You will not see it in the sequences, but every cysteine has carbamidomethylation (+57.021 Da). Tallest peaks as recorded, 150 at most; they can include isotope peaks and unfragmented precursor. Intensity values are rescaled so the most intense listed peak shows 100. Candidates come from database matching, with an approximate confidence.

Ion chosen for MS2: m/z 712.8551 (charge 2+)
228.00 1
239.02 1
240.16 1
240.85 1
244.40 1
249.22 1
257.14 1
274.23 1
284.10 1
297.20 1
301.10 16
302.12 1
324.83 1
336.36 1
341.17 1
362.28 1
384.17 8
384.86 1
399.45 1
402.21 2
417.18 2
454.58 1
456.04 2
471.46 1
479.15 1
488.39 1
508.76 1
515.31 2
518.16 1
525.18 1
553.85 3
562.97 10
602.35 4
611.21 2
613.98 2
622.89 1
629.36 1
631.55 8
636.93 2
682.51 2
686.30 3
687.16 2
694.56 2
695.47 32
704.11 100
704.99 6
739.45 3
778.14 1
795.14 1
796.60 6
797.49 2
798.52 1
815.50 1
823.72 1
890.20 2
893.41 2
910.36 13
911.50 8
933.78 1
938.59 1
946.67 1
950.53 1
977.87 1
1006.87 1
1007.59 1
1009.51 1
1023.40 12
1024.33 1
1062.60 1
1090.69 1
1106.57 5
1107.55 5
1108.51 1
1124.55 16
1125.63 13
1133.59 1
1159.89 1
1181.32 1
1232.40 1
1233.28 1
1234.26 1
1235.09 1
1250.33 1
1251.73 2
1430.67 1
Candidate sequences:
#1 YHTINGHNAE[Methyl]VR (confidence 0.85)
#2 none of these (confidence 0.15)
Modifications: methylation on E10
Chemical formula: C61H93N21O19
Intensity explained: 73%
Bonds covered: 8 of 11
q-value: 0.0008
Protein: Heterogeneous nuclear ribonucleoproteins A2/B1 (HNRNPA2B1, P22626)
Observed mass: 1423.696 Da
Order not fixed by the main ion series: N8-A9, E10-R12
Annotation: precursor-H2O^2+ (704.11), b(2) (301.10), y(10) (1124.55), y(10) iso1 (1125.63), y(8) (910.36), y(9) (1023.40), y(10)^2+ (562.97), y(8) iso1 (911.50), y(11)^2+ (631.55), b(3)-H2O (384.17), y(7) (796.60), y(10)-NH3 (1107.55), y(10)-H2O (1106.57), y(5) (602.35), b(6) (686.30), y(6) (739.45), y(10)-H2O^2+ (553.85), b(3) (402.21), b(5)-H2O (611.21), y(7) iso1 (797.49), y(3) (417.18), b(6) iso1 (687.16), y(10)-NH3 iso1 (1108.51), y(9) iso1 (1024.33)

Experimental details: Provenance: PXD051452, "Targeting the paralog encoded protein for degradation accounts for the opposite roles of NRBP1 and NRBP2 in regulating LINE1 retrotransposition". This one is from Homo sapiens. Conditions of this sample: strain: MCF-7; material: cells; extract: immunoprecipitate, in-gel trypsin digest. Protein cleavage by trypsin. Fragment masses are of low resolution, good to about 0.5 m/z.